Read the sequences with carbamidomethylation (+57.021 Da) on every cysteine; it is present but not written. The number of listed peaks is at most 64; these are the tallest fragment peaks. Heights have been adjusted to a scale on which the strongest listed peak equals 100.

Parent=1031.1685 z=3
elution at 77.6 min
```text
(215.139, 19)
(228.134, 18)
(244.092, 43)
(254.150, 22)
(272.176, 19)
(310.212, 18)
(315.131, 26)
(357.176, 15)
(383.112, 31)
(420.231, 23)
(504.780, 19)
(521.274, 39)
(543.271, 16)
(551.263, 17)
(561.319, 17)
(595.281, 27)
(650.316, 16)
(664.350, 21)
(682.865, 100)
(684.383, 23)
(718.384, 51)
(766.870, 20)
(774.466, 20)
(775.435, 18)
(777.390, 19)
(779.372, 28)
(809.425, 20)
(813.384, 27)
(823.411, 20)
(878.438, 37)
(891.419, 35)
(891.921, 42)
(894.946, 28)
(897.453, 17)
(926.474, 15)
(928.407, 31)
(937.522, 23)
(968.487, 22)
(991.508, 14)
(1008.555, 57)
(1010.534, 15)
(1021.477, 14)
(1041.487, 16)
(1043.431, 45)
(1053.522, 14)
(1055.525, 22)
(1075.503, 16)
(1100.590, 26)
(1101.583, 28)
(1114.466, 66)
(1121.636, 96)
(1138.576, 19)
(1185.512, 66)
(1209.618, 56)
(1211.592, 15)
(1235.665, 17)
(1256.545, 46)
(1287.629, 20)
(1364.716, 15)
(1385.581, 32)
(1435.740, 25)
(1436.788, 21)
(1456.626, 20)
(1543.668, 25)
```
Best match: VPIPPGNVYAINEALSAEAAADDYETCLK
Estimated confidence: 98%
Calculated monoisotopic mass: 3090.4856 Da; Error: -0.6 ppm; Share of listed intensity explained: 42%; Cleavages seen: 20 of 28; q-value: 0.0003
Assignments: 310.212 [b3] | 315.131 [int. NEA] | 357.176 [int. INE] | 420.231 [y3] | 521.274 [y4] | 650.316 [y5] | 774.466 [b8] | 813.384 [y6] | 928.407 [y7] | 937.522 [b9] | 991.508 [b10-17] | 1008.555 [b10] | 1043.431 [y8] | 1114.466 [y9] | 1121.636 [b11] | 1185.512 [y10] | 1235.665 [b12] | 1256.545 [y11] | 1364.716 [b13] | 1385.581 [y12] | 1435.740 [b14] | 1456.626 [y13] | 1543.668 [y14]

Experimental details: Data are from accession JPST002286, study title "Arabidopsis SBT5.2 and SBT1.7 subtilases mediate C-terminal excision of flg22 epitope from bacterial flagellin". The sample: organism: Arabidopsis thaliana; strain: Columbia; material: leaf apoplastic fluid; genotype: wild type; extract: Lys-C/trypsin digest. Digest: trypsin. The spectra come from Q Exactive, and fragmentation was by HCD.